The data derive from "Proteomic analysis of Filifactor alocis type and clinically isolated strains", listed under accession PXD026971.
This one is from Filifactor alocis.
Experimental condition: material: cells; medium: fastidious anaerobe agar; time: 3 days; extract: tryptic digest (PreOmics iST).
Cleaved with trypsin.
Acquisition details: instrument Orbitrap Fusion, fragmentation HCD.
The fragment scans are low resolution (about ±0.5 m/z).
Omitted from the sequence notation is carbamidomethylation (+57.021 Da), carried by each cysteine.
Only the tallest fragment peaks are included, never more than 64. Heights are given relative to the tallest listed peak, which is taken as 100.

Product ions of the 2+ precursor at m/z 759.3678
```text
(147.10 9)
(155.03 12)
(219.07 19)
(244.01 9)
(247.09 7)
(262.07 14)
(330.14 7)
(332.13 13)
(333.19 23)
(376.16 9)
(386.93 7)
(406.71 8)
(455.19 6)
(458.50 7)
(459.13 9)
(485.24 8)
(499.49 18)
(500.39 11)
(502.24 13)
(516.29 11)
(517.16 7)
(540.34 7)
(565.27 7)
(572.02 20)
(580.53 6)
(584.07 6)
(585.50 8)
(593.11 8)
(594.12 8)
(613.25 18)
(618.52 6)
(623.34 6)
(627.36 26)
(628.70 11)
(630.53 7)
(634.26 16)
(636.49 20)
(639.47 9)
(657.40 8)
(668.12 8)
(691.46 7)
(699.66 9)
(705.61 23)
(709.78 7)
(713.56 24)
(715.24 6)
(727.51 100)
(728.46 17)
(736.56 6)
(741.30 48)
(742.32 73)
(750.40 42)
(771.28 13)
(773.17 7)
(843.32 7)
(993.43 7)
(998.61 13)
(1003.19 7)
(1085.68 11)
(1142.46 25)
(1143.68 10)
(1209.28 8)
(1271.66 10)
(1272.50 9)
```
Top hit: M[Oxidation]VEGSHNITVTADK
P(correct): 0.99
Molecular formula: C62H104N18O24S
Calculated mass: 1516.7192 Da
Precursor error: +1.2 ppm
Share of listed intensity explained: 33%
Bond coverage: 10 of 13
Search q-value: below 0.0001
Source protein: DJ-1 family protein (HMPREF0389_00673, D6GPQ0)
Taxon: Filifactor alocis
Measured neutral mass: 1516.721 Da
Assigned peaks:
```text
(147.10 9) y1
(155.03 12) unknown
(219.07 19) a2
(244.01 9) y2-18
(247.09 7) b2
(262.07 14) y2
(330.14 7) unknown
(332.13 13) unknown
(333.19 23) y3
(376.16 9) b3
(386.93 7) unknown
(406.71 8) unknown
(455.19 6) unknown
(458.50 7) unknown
(459.13 9) unknown
(485.24 8) unknown
(499.49 18) unknown
(500.39 11) unknown
(502.24 13) b5-18
(516.29 11) y5-17
(517.16 7) unknown
(540.34 7) unknown
(565.27 7) unknown
(572.02 20) y11^2+
(580.53 6) unknown
(584.07 6) unknown
(585.50 8) unknown
(593.11 8) unknown
(594.12 8) unknown
(613.25 18) unknown
(618.52 6) unknown
(623.34 6) unknown
(627.36 26) unknown
(628.70 11) unknown
(630.53 7) unknown
(634.26 16) y6
(636.49 20) y12^2+
(639.47 9) unknown
(657.40 8) b6
(668.12 8) unknown
(691.46 7) unknown
(699.66 9) unknown
(705.61 23) unknown
(709.78 7) unknown
(713.56 24) unknown
(715.24 6) unknown
(727.51 100) unknown
(728.46 17) unknown
(736.56 6) unknown
(741.30 48) unknown
(742.32 73) unknown
(750.40 42) prec-18^2+
(771.28 13) b7
(773.17 7) unknown
(843.32 7) y8-18
(993.43 7) unknown
(998.61 13) y9
(1003.19 7) unknown
(1085.68 11) y10
(1142.46 25) y11
(1143.68 10) unknown
(1209.28 8) unknown
(1271.66 10) y12
(1272.50 9) y12 isotope
```